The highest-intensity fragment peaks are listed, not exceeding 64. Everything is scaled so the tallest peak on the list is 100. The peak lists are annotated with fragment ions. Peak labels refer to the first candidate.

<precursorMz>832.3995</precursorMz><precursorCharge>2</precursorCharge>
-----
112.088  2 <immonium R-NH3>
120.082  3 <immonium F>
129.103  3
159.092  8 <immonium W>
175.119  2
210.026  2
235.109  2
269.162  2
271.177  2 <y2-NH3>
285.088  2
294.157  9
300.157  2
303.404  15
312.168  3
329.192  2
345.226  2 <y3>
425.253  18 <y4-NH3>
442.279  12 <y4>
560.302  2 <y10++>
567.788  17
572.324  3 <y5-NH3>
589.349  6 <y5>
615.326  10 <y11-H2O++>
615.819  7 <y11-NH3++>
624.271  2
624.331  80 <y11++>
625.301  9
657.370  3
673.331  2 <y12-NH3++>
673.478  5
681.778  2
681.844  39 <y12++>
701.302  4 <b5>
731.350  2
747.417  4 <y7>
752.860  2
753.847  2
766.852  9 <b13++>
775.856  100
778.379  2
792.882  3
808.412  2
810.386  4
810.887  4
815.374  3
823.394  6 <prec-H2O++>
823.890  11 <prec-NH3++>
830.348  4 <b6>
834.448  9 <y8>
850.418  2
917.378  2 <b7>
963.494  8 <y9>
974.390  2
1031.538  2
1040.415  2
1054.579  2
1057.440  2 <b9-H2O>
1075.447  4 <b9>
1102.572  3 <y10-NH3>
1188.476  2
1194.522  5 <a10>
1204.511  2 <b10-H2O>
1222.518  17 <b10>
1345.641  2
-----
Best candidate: WDDQRESGTFPGRI
Conf.: 99%
Modifications: none | Formula: C72H106N22O24 | Monoisotopic mass: 1662.7750 Da | Bond coverage: 10 of 13 | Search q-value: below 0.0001 | Neutral mass: 1662.784 Da | Stretches of unproven order: W1-D2, G8-T9, G12-R13

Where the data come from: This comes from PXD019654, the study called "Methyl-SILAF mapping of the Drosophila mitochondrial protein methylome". The sample comes from Drosophila melanogaster. For digestion, trypsin was used. Precursors were fragmented using HCD.